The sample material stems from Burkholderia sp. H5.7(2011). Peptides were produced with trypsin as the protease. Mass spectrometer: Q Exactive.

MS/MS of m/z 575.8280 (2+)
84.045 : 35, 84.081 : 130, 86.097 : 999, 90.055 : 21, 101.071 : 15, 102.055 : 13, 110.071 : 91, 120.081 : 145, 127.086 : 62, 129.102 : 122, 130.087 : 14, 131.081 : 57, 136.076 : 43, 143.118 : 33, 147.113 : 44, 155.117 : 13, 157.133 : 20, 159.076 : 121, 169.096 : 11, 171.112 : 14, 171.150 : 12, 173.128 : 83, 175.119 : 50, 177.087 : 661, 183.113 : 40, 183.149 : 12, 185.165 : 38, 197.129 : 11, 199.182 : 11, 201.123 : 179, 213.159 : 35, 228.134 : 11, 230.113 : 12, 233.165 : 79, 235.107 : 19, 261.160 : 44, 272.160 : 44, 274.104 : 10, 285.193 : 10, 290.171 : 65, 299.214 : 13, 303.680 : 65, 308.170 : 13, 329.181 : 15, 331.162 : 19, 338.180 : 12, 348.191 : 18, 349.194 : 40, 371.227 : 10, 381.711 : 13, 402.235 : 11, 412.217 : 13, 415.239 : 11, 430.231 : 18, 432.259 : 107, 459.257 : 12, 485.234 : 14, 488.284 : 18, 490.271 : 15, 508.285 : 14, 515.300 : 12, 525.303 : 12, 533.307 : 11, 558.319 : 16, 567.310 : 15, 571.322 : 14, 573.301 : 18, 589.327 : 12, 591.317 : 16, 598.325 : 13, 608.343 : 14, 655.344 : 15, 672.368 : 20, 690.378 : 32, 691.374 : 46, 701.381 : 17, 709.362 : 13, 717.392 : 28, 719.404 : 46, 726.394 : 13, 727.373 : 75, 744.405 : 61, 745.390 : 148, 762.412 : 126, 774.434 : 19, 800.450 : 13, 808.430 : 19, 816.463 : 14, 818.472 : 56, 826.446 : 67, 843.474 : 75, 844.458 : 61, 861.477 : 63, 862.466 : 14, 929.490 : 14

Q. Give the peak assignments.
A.
y_1 +A: 90.055
y_2 +S: 177.087
y_3 +L: 290.171
y_8: 719.404
b_2 +FL: 261.160
b_3 +K[Carbamyl]: 432.259
b_4 +T: 533.307
b_6 +TG: 691.374
b_7 +A: 762.412
b_7^2+: 381.711
b_8 +V: 861.477
y_2-H2O: 159.076
y_3-H2O: 272.160
y_4-H2O: 371.227
y_8-H2O: 701.381
b_3-NH3: 415.239
b_4-H2O: 515.300
b_7-H2O: 744.405
b_7-NH3: 745.390
b_8-H2O: 843.474
b_8-NH3: 844.458
a_2: 233.165
parent-NH3^2+: 567.310
AV-CO internal: 143.118
AV internal: 171.112
LS-CO internal: 173.128
LS-H2O internal: 183.113
VL-CO internal: 185.165
LS internal: 201.123
VL internal: 213.159
GAV internal: 228.134
TGA internal: 230.113
LK[Carbamyl] internal: 285.193
TGAV internal: 329.181
TTGA internal: 331.162
imm(L/I): 86.097
imm(F): 120.081

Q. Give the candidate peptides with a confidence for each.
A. FLK[Carbamyl]TTGAVLSA [probable]

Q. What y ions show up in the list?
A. y1, y2, y3 and y8.

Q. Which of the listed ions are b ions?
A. b2, b3, b4, b6, b7 and b8.